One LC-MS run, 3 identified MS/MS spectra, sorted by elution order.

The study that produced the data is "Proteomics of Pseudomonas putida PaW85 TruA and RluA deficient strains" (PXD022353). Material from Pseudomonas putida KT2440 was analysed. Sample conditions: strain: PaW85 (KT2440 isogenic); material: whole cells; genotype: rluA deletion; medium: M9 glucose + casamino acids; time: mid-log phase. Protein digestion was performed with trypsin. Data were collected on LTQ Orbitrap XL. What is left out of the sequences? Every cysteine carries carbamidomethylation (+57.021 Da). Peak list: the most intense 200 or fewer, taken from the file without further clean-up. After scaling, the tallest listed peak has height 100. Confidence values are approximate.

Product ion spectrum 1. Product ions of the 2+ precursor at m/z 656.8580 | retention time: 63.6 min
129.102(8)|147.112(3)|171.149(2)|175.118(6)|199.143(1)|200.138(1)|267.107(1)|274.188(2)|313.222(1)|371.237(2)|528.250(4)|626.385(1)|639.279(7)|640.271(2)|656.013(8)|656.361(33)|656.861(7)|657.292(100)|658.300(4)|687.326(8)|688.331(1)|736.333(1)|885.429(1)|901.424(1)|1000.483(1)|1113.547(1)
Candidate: KAIVVDPGGDVDK
Estimated probability: 90%
Mods: none
Precursor mass error: -1.5 ppm
Explained intensity: 12%
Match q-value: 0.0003
Taxon: Pseudomonas putida
Neutral mass: 1311.701 Da
Fragment assignments: 687.33 (y7); 129.10 (y1-H2O); 147.11 (y1); 626.39 (b6); 901.42 (y9); 1000.48 (y10); 688.33 (y7 13C); 200.14 (b2); 313.22 (b3)

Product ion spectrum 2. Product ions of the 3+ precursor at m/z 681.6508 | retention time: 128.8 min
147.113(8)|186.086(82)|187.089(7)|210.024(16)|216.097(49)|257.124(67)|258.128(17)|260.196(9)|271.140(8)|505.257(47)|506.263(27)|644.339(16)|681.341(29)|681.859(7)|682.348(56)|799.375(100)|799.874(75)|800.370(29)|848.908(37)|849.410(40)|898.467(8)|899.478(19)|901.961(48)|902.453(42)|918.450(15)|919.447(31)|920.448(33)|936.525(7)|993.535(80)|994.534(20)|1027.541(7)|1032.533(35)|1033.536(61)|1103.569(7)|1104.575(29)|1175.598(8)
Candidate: GASMVGGCCGIGPEHIAELK
Estimated probability: 90%
Mods: only the fixed ones
Precursor mass error: -3.8 ppm
Explained intensity: 38%
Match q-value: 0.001
Taxon: Pseudomonas putida
Neutral mass: 2041.931 Da
Fragment assignments: 799.38 (y15 2+); 993.54 (y9); 799.87 (y15 2+ 13C); 216.10 (b3); 849.41 (y16 2+ 13C); 848.91 (y16 2+); 800.37 (y15 2+ 13C2); 994.53 (y9 13C); 260.20 (y2); 147.11 (y1)

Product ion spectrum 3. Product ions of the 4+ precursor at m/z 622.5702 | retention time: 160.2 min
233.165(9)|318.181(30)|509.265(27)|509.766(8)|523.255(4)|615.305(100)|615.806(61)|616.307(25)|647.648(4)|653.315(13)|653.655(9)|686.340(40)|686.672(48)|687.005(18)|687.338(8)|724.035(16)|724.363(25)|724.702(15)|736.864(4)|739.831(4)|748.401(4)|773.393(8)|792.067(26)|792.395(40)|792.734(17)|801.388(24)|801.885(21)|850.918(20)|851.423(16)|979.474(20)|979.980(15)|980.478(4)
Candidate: LGFLVEQVEKDPDNALCRVER
Estimated probability: 90%
Mods: only the fixed ones
Precursor mass error: -2.8 ppm
Explained intensity: 95%
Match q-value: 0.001
Taxon: Pseudomonas putida
Neutral mass: 2486.252 Da
Fragment assignments: 615.31 (y10 2+); 615.81 (y10 2+ 13C); 686.67 (y17 3+ 13C); 686.34 (y17 3+); 792.40 (y20 3+ 13C); 318.18 (b3); 509.27 (y8 2+); 792.07 (y20 3+); 724.36 (y18 3+ 13C); 616.31 (y10 2+ 13C2); 801.39 (y13 2+); 801.89 (y13 2+ 13C); 979.47 (y16 2+); 850.92 (y14 2+); 687.01 (y17 3+ 13C2); 792.73 (y20 3+ 13C2); 724.04 (y18 3+); 851.42 (y14 2+ 13C); 724.70 (y18 3+ 13C2); 979.98 (y16 2+ 13C); 653.32 (y16 3+); 653.66 (y16 3+ 13C); 509.77 (y8 2+ 13C); 687.34 (y17 3+ 13C3); 736.86 (y12 2+); 980.48 (y16 2+ 13C2)